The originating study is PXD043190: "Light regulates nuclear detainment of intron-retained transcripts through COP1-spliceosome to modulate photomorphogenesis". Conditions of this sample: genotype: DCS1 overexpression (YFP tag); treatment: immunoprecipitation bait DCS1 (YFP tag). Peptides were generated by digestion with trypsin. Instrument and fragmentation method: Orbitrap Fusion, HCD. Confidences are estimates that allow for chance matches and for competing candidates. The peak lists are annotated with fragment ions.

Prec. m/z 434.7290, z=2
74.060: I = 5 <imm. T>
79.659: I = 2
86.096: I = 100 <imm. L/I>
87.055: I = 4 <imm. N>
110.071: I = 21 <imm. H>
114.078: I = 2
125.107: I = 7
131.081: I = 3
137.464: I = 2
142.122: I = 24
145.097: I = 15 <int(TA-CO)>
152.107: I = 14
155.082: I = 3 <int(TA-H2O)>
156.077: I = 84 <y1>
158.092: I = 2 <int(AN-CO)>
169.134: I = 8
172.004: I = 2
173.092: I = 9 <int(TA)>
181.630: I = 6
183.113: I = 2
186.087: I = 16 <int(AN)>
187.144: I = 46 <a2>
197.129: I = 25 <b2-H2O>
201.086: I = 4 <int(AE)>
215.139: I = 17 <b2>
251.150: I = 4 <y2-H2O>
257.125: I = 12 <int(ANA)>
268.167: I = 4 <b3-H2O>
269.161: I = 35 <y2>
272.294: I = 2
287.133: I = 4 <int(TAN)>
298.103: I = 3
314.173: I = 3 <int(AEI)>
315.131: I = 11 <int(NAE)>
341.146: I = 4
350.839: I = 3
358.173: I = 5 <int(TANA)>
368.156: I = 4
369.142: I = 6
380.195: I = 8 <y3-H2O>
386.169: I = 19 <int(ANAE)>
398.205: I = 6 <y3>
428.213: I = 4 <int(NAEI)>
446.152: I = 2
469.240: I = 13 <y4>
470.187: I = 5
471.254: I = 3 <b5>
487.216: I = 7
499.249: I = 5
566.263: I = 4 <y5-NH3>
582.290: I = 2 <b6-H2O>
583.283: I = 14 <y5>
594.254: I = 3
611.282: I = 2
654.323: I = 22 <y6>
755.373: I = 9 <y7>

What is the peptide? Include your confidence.
#1 LTANAEIH | 99%